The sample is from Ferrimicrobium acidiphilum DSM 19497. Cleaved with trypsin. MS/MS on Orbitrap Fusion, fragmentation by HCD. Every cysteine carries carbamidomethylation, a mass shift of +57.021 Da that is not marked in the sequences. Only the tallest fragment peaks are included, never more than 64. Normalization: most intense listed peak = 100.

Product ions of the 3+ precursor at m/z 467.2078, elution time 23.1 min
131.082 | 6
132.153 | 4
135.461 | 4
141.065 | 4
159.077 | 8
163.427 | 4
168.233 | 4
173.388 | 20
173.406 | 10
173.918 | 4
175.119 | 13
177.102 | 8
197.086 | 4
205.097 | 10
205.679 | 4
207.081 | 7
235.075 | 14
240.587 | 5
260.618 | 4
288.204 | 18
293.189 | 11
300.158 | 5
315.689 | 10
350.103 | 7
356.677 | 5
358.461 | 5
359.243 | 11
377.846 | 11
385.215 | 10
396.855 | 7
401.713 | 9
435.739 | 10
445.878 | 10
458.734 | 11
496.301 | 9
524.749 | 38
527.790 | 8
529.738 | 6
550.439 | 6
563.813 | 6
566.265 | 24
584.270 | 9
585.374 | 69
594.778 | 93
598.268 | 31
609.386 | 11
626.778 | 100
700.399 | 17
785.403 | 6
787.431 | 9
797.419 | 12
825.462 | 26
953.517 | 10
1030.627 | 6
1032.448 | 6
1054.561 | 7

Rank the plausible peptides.
FGM(ox)DMGDRDIAR (confidence 95%)

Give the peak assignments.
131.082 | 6 n/a
132.153 | 4 n/a
135.461 | 4 n/a
141.065 | 4 n/a
159.077 | 8 n/a
163.427 | 4 n/a
168.233 | 4 n/a
173.388 | 20 n/a
173.406 | 10 n/a
173.918 | 4 n/a
175.119 | 13 y1
177.102 | 8 a2
197.086 | 4 n/a
205.097 | 10 b2
205.679 | 4 n/a
207.081 | 7 n/a
235.075 | 14 n/a
240.587 | 5 n/a
260.618 | 4 n/a
288.204 | 18 n/a
293.189 | 11 n/a
300.158 | 5 int(DIA)
315.689 | 10 y5^2
350.103 | 7 n/a
356.677 | 5 n/a
358.461 | 5 n/a
359.243 | 11 y3
377.846 | 11 n/a
385.215 | 10 n/a
396.855 | 7 n/a
401.713 | 9 y7^2
435.739 | 10 n/a
445.878 | 10 prec-CH4SO^3
458.734 | 11 n/a
496.301 | 9 n/a
524.749 | 38 y9^2
527.790 | 8 n/a
529.738 | 6 n/a
550.439 | 6 n/a
563.813 | 6 n/a
566.265 | 24 y10-CH4SO^2
584.270 | 9 n/a
585.374 | 69 n/a
594.778 | 93 y11-CH4SO^2
598.268 | 31 y10^2
609.386 | 11 n/a
626.778 | 100 y11^2
700.399 | 17 n/a
785.403 | 6 y7-NH3
787.431 | 9 n/a
797.419 | 12 n/a
825.462 | 26 n/a
953.517 | 10 n/a
1030.627 | 6 n/a
1032.448 | 6 n/a
1054.561 | 7 n/a
Probable second peptide in the scan: M(ox)SDPSLIR, 2+, precursor 467.74. Ions: b2 235.075, y2 288.204, b3 350.103, y5 585.374, y6 700.399, y7 787.431